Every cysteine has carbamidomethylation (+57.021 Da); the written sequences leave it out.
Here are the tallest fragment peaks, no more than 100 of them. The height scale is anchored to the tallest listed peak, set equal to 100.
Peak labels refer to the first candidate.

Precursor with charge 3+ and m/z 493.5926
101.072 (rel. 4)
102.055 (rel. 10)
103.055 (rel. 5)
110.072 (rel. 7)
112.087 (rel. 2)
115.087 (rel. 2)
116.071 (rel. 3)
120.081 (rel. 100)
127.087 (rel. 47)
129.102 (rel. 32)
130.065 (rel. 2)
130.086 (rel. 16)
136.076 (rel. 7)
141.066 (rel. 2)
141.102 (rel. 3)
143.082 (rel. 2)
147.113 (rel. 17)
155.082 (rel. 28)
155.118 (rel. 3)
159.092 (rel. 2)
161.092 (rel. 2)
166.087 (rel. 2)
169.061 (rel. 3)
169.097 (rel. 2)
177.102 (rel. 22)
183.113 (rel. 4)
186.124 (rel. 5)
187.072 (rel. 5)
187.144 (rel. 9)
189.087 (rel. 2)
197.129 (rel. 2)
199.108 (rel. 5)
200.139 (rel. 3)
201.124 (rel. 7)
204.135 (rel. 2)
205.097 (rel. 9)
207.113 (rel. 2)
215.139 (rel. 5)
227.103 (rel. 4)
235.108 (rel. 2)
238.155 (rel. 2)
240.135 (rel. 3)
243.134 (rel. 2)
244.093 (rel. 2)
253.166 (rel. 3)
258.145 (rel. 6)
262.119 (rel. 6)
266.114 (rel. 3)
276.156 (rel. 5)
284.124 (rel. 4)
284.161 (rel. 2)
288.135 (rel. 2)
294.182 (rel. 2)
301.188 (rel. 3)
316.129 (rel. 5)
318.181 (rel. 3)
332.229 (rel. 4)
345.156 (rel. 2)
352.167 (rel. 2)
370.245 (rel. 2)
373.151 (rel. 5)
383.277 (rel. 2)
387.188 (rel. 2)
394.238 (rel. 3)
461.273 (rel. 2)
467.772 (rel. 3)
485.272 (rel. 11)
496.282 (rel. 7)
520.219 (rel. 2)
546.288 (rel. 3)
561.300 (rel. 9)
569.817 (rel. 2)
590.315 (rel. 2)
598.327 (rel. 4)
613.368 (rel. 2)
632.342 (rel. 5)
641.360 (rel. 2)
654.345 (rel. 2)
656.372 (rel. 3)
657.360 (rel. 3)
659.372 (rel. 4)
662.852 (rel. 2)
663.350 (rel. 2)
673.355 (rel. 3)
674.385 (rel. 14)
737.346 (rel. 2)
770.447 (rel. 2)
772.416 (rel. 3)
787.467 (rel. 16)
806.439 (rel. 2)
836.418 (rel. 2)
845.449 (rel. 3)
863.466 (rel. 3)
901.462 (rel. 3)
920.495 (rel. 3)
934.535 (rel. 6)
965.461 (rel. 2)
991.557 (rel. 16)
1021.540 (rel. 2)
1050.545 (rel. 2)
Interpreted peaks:
y1 +K 147.113
y2 +E 276.156
y4 +RE 561.300
y5 +L 674.385
y6 +L 787.467
y6++ 394.238
y7 +F 934.535
y7++ 467.772
y8 +G 991.557
y8++ 496.282
y9++ +F 569.817
y10++ +G 598.327
y11++ +E 662.852
b2 +GP 155.082
b3 +E 284.124
y1-H2O 129.102
y1-NH3 130.086
y2-H2O 258.145
y3-H2O 387.188
y5-H2O 656.372
y5-NH3 657.360
y6-NH3 770.447
b3-H2O 266.114
a2 127.087
internal-EG-H2O 169.061
internal-GF-CO 177.102
internal-EG 187.072
internal-PE-CO 199.108
internal-GF 205.097
internal-PE 227.103
internal-GFG 262.119
internal-GFL 318.181
internal-FGF 352.167
internal-LLR 383.277
immonium E 102.055
immonium R-NH3 112.087
immonium F 120.081
y11++ iso1 663.350
Putative IDs:
- GPEGFGFLLREEK, 99%
Mods: none
Molecular formula: C68H103N17O20
Precursor mass error: -0.4 ppm
From protein: Na(+)/H(+) exchange regulatory cofactor NHE-RF4 (Nherf4, Q99MJ6)
Protein positions: 269-281
Protein's organism: Mus musculus
Neutral mass: 1477.756 Da

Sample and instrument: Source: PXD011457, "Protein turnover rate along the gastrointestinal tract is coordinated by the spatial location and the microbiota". Source species: Mus musculus. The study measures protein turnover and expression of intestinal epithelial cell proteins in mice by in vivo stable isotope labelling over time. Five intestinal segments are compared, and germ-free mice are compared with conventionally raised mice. Sample conditions: fraction: SAX fraction pH 3. Enzymatic digestion was performed using trypsin. Fragmentation mode: HCD.